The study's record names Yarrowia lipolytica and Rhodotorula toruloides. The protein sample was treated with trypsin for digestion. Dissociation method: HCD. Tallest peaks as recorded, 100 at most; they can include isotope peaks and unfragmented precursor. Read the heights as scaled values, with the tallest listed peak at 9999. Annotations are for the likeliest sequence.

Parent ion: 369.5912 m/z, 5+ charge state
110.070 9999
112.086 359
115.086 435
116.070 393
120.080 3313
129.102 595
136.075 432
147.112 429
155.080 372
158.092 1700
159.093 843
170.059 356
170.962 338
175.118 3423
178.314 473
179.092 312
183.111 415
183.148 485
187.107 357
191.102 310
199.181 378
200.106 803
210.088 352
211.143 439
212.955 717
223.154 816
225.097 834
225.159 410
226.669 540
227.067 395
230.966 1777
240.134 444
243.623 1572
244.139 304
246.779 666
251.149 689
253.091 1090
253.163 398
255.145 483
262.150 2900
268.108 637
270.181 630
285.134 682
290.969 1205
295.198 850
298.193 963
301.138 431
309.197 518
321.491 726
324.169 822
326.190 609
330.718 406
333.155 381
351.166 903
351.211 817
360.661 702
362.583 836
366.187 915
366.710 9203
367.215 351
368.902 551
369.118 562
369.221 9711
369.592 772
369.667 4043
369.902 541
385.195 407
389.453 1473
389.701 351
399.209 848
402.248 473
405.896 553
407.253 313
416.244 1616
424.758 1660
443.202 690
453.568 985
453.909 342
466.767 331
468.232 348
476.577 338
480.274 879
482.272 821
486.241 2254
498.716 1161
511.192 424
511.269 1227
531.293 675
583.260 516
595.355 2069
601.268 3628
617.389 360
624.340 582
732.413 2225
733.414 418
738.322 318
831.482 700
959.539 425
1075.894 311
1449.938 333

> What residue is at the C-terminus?
It is arginine (R).

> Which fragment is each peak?
175.118,y1+ +R
262.150,y2+ +S
399.209,y3+ +H
200.106,y3++
486.241,y4+ +S
243.623,y4++
601.268,y5+ +D
301.138,y5++
738.322,y6+ +H
246.779,y6+++
443.202,y7++ +F
251.149,b2+ +HL
407.253,b3+ +R
617.389,b5+ +PL
309.197,b5++
732.413,b6+ +D
366.710,b6++
831.482,b7+ +V
416.244,b7++
959.539,b8+ +Q
480.274,b8++
453.568,b11+++ +FHD
158.092,y1-NH3+
244.139,y2-H2O+
191.102,y3-H2O++
468.232,y4-H2O+
583.260,y5-H2O+
360.661,y6-H2O++
498.716,y8-NH3++
223.154,a2+
366.187,parent-NH3^5
369.592,parent^5
183.148,internal PL-CO
211.143,internal PL
225.097,internal SH
253.091,internal HD
285.134,internal FH
482.272,internal RPLD
110.070,imm(H)
112.086,imm(R-NH3)
120.080,imm(F)
367.215,b6++ isotope
733.414,b6+ isotope

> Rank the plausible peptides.
1. HLRPLDVQFHDSHSR - 0.99

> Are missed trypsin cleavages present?
None.